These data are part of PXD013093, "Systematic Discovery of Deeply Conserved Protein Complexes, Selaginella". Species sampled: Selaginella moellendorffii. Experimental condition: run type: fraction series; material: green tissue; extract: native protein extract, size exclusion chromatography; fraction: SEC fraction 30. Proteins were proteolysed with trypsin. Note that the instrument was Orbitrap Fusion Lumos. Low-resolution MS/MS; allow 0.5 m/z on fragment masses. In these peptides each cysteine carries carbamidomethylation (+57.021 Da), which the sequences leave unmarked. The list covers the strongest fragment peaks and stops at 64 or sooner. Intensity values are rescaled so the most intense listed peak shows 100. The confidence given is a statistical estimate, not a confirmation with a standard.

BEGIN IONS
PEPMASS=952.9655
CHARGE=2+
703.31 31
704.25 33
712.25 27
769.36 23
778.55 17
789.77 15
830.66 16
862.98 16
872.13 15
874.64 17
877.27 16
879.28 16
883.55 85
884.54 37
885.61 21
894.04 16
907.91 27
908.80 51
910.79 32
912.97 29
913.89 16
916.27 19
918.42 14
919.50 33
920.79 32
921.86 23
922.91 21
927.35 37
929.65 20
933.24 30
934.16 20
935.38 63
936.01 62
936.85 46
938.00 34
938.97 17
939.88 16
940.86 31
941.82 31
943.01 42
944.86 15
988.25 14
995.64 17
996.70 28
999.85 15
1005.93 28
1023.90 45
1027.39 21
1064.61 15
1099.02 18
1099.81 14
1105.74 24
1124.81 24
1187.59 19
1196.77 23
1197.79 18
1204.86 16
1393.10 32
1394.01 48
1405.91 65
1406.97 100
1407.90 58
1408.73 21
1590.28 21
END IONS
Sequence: ITDGLPLAEGM[Oxidation]DTGLEEK
Match confidence: possible
Measured neutral mass: 1903.916 Da
Fragment ions: 910.79 is b9 | 995.64 is y9 | 1124.81 is y10 | 1405.91 is y13